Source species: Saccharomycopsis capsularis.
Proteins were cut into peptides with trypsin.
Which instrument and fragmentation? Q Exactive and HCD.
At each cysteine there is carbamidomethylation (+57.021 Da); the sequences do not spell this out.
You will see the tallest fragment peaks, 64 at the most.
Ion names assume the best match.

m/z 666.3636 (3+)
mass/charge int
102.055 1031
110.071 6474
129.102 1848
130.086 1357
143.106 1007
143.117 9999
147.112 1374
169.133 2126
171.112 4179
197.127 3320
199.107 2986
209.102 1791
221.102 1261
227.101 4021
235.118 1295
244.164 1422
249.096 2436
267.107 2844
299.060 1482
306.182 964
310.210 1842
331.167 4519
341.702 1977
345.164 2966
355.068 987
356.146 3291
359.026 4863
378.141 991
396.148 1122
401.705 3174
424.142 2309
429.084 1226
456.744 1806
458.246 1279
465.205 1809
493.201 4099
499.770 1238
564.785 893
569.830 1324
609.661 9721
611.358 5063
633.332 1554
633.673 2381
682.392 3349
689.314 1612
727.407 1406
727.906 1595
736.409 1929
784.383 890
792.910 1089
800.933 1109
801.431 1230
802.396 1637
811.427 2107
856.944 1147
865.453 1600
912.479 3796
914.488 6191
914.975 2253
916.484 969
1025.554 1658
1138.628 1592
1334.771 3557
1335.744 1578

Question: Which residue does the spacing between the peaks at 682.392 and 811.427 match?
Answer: Difference 129.035, in line with glutamate (E) (residue mass 129.043).

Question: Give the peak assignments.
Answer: 102.055 -> Imm-E | 110.071 -> Imm-H | 129.102 -> y_1-H2O | 130.086 -> y_1-NH3 | 143.117 -> a_2 | 147.112 -> y_1 | 171.112 -> b_2 | 244.164 -> y_2 | 306.182 -> y_5²⁺ | 310.210 -> internal-PVL | 341.702 -> y_6²⁺ | 396.148 -> internal-EEH | 456.744 -> y_8²⁺ | 493.201 -> internal-PEEH | 569.830 -> y_10²⁺ | 609.661 -> y_16³⁺ | 611.358 -> y_5 | 682.392 -> y_6 | 727.407 -> y_13-H2O²⁺ | 727.906 -> y_13-NH3²⁺ | 736.409 -> y_13²⁺ | 800.933 -> y_14²⁺ | 801.431 -> y_14²⁺ iso1 | 811.427 -> y_7 | 856.944 -> y_15-NH3²⁺ | 865.453 -> y_15²⁺ | 912.479 -> y_8 | 1025.554 -> y_9 | 1138.628 -> y_10 | 1334.771 -> y_12

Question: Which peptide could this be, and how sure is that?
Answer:
- VAPEEHPVLLTEAPRNPK 99%